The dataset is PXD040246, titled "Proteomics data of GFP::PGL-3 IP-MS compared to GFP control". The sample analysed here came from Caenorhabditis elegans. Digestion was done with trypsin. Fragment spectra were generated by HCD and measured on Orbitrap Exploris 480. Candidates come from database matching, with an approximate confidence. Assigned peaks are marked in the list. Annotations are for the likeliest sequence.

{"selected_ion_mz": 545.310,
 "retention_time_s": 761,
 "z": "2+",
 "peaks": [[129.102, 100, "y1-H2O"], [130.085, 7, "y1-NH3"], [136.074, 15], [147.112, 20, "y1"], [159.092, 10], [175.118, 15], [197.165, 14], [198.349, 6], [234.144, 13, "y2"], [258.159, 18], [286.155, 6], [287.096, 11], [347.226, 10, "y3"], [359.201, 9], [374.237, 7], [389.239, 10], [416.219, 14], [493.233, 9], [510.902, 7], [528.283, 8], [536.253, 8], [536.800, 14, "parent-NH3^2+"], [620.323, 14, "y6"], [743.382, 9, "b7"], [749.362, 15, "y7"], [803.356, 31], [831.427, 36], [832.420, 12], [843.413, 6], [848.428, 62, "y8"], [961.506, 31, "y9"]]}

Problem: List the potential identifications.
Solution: KIVESGEISK
Confidence: confident
Runners-up: none found

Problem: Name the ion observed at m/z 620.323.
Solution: For m/z 620.323, the assignment is y6: the last 6 residues (SGEISK), charge 1+.

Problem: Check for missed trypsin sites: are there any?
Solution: missed=1; after K1.

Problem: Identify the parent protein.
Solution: Uncharacterized protein C05D11.1 (C05D11.1, P48053), residues 880 to 889.

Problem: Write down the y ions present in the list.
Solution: y1, y2, y3, y6, y7, y8 and y9.